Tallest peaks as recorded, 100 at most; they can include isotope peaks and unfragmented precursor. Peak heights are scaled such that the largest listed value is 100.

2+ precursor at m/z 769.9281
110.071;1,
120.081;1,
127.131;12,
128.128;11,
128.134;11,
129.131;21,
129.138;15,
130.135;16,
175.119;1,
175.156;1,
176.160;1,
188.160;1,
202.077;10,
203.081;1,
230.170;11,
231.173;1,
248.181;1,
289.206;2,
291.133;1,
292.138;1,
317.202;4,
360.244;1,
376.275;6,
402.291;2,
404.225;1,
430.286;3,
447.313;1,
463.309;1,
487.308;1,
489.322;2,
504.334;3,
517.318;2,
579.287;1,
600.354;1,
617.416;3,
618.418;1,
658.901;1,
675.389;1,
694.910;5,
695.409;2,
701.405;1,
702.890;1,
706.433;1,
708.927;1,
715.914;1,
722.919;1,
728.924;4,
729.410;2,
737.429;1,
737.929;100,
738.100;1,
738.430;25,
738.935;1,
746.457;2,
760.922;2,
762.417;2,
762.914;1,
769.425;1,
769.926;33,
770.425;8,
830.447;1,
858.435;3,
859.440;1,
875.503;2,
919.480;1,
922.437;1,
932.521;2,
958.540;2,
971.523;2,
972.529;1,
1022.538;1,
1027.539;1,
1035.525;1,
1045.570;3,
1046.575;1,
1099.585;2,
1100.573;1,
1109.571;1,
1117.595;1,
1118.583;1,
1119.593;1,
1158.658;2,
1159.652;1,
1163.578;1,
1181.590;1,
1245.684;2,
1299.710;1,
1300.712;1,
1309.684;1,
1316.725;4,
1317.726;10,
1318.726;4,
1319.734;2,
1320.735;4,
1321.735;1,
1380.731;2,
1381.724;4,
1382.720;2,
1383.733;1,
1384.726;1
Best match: [TMT6plex]-SLSM[Oxidation]EELQK[TMT6plex] (confidence 50%); or [TMT6plex]-SISM[Oxidation]EELQK[TMT6plex] (confidence 50%)
I/L variants: identical fragment masses.
Fragment assignments, taking the likeliest candidate: 127.131 -> reporter, 128.128 -> reporter, 128.134 -> reporter, 129.131 -> reporter, 129.138 -> reporter, 130.135 -> reporter, 230.170 -> tag ion, 231.173 -> tag ion isotope, 289.206 -> a1, 317.202 -> b1, 376.275 -> y1, 402.291 -> a2, 430.286 -> b2, 487.308 -> y2-NH3, 489.322 -> a3, 504.334 -> y2, 517.318 -> b3, 600.354 -> b4-CH4SO, 617.416 -> y3, 618.418 -> y3 isotope, 737.929 -> parent-CH4SO++, 738.430 -> parent-CH4SO++ isotope, 738.935 -> parent-CH4SO++ 2nd isotope, 746.457 -> y4, 760.922 -> parent-H2O++, 769.926 -> parent++, 770.425 -> parent++ isotope, 858.435 -> b6-CH4SO, 859.440 -> b6-CH4SO isotope, 875.503 -> y5, 922.437 -> b6, 958.540 -> y6-CH4SO, 971.523 -> b7-CH4SO, 972.529 -> b7-CH4SO isotope, 1022.538 -> y6, 1035.525 -> b7, 1045.570 -> y7-CH4SO, 1046.575 -> y7-CH4SO isotope, 1099.585 -> b8-CH4SO, 1109.571 -> y7, 1158.658 -> y8-CH4SO, 1159.652 -> y8-CH4SO isotope, 1163.578 -> b8

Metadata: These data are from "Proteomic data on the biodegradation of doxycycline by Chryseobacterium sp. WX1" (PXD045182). Source organism: Chryseobacterium sp. P567. The sample: strain: WX1; material: cells; time: 24 h; medium: doxycycline degradation medium. Digestion was done with trypsin. Fragmentation: HCD; instrument: Orbitrap Exploris 480.